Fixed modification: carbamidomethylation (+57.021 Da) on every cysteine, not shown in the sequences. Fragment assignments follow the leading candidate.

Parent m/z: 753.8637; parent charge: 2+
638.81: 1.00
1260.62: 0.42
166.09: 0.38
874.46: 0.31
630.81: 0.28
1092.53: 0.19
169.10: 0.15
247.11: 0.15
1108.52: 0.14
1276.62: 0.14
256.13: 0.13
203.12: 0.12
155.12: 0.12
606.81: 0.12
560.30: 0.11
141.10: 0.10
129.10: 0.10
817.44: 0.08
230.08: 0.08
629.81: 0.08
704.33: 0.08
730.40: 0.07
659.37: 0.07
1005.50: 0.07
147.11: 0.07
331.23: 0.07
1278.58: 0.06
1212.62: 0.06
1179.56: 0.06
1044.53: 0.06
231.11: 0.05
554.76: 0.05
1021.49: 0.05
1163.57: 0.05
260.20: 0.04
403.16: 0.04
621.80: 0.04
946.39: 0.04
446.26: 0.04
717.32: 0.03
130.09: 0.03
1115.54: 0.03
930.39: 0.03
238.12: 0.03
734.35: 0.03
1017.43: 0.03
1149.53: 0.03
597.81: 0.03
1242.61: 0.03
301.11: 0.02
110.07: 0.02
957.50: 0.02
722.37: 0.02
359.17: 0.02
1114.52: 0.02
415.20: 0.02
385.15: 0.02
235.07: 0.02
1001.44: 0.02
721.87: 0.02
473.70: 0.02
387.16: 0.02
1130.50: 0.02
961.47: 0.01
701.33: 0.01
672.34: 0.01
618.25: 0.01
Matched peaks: 147.11 y1 +K, 260.20 y2 +L, 331.23 y3 +A, 446.26 y4 +D, 560.30 y5 +N, 659.37 y6 +V, 730.40 y7 +A, 817.44 y8 +S, 874.46 y9 +G, 1005.50 y10 +M, 1092.53 y11 +S, 1163.57 y12 +A, 1260.62 y13 +P, 630.81 y13²⁺, 704.33 y14²⁺ +M[Oxidation], 247.11 b2 +VM[Oxidation], 415.20 b4 +PA, 129.10 y1-H2O, 130.09 y1-NH3, 1242.61 y13-H2O, 621.80 y13-H2O²⁺, 672.34 y14-CH4SO²⁺, 238.12 PAS-H2O internal, 256.13 PAS internal, 301.11 NDA internal, 387.16 PASM internal, 403.16 M[Oxidation]PAS internal
Proposed sequence: VM[Oxidation]PASMGSAVNDALK
Confidence in the match: high, 98%
Could also be: none in contention
Modifications: oxidation on M2
Elemental formula: C62H107N17O22S2
Intensity explained: 43%
Bond coverage: 14 of 14
Protein: Homeobox protein Meis2 (MEIS2, O14770)
Taxon: Homo sapiens
Observed mass: 1505.713 Da

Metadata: Sample from Homo sapiens. The data were collected using HCD fragmentation.